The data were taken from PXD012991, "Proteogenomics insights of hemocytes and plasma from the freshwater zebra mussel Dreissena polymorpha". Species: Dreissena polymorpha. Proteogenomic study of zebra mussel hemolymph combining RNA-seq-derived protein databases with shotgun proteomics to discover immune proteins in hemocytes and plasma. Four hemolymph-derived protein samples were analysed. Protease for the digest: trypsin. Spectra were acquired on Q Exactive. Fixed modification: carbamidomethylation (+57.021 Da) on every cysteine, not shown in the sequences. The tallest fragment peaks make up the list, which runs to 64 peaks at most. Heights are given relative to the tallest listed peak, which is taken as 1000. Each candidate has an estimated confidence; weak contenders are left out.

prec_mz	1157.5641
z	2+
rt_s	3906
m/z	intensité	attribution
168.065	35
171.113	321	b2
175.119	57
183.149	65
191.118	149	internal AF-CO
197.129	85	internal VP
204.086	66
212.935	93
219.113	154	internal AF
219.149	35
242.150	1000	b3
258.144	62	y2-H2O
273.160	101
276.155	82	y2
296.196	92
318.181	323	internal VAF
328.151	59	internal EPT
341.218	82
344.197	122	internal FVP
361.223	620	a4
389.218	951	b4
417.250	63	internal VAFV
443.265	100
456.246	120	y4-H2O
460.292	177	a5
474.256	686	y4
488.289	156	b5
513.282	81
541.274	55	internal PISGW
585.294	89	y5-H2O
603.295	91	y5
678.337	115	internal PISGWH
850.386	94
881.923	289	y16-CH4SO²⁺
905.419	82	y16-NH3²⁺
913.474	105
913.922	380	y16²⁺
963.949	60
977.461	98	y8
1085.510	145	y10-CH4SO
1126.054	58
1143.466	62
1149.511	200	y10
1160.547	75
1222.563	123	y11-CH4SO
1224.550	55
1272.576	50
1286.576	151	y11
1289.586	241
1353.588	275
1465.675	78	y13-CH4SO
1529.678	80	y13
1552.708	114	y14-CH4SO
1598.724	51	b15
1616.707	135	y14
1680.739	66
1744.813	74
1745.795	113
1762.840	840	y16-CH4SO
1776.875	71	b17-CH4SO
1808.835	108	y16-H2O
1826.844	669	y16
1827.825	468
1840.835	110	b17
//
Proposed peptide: AVAFVPISGWHGDNM(ox)IEPTEK
Conf.: 99%
Other contenders: none
Modifications: oxidation on M15 | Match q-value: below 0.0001